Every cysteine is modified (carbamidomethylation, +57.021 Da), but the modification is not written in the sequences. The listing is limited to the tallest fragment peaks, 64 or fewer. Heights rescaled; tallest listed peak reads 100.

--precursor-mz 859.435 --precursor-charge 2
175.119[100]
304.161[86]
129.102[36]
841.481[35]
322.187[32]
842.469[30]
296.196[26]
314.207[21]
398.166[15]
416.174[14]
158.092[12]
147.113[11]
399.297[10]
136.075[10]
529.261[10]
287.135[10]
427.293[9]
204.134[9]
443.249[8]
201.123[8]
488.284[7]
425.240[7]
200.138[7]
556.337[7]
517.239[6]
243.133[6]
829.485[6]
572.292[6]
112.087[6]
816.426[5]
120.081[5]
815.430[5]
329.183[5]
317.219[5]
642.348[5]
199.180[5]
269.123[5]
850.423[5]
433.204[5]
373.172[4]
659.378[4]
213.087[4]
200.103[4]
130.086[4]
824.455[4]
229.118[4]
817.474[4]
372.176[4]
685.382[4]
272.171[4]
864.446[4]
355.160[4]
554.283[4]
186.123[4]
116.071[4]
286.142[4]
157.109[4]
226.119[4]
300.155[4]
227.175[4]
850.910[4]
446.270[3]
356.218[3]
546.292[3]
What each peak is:
129.102,y1-H2O+
130.086,y1-NH3+
147.113,y1+
186.123,y2-H2O+
200.138,b2+
204.134,y2+
317.219,y3+
329.183,b3+
488.284,y5+
829.485,y8+
850.423,precursor-H2O++
850.910,precursor-NH3++
Potential peptides: {"AKESAEEGSDLIGNIGK": "90%"}
Mods: none | Molecular formula: C71H120N20O29 | Matched intensity: 14% | Bond coverage: 7 of 16 | Order taken from the database: A1-K2, S4-S9, D10-I12, G13-N14

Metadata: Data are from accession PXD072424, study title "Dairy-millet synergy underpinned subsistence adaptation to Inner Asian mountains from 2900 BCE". Conditions of this sample: organism: Homo sapiens; material: dental calculus; extract: EDTA demineralization, FASP tryptic digest. Peptides were produced with trypsin as the protease. Acquisition instrument: Q Exactive HF.